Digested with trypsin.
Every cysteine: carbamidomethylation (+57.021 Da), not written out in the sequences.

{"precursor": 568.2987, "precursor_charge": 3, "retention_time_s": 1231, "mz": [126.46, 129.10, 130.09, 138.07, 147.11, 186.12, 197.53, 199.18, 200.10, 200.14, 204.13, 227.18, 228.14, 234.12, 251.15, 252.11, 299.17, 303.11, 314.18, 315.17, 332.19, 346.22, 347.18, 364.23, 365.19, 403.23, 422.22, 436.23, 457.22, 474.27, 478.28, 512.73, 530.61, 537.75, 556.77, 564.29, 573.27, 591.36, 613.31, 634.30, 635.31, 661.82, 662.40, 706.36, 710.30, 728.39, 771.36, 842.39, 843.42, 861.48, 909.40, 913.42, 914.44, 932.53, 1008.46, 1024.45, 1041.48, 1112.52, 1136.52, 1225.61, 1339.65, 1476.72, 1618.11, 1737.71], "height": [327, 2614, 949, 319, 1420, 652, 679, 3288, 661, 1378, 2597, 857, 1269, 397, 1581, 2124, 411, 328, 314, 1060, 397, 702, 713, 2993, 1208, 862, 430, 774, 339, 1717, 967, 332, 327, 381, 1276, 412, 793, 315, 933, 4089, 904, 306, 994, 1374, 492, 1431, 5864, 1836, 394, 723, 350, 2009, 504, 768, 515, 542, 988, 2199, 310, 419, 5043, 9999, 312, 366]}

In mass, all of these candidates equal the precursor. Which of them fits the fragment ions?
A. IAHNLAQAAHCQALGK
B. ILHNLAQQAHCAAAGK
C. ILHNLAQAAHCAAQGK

Candidate C: ILHNLAQAAHCAAQGK.

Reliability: 0.99
Assignments: 147.11 -> y1 | 204.13 -> y2 | 332.19 -> y3 | 403.23 -> y4 | 474.27 -> y5 | 634.30 -> y6 | 771.36 -> y7 | 842.39 -> y8 | 913.42 -> y9 | 457.22 -> y9++ | 1041.48 -> y10 | 1112.52 -> y11 | 556.77 -> y11++ | 1225.61 -> y12 | 613.31 -> y12++ | 1339.65 -> y13 | 1476.72 -> y14 | 530.61 -> y15+++ | 227.18 -> b2 | 364.23 -> b3 | 478.28 -> b4 | 591.36 -> b5 | 662.40 -> b6 | 861.48 -> b8 | 932.53 -> b9 | 129.10 -> y1-H2O | 130.09 -> y1-NH3 | 186.12 -> y2-H2O | 314.18 -> y3-H2O | 315.17 -> y3-NH3 | 1024.45 -> y10-NH3 | 512.73 -> y10-NH3++ | 661.82 -> y13-NH3++ | 346.22 -> b3-H2O | 199.18 -> a2 | 200.10 -> internal AQ | 200.14 -> internal NL-CO | 228.14 -> internal NL | 251.15 -> internal LH | 252.11 -> internal HN | 299.17 -> internal NLA | 303.11 -> internal CAA | 365.19 -> internal LHN | 436.23 -> internal HNLA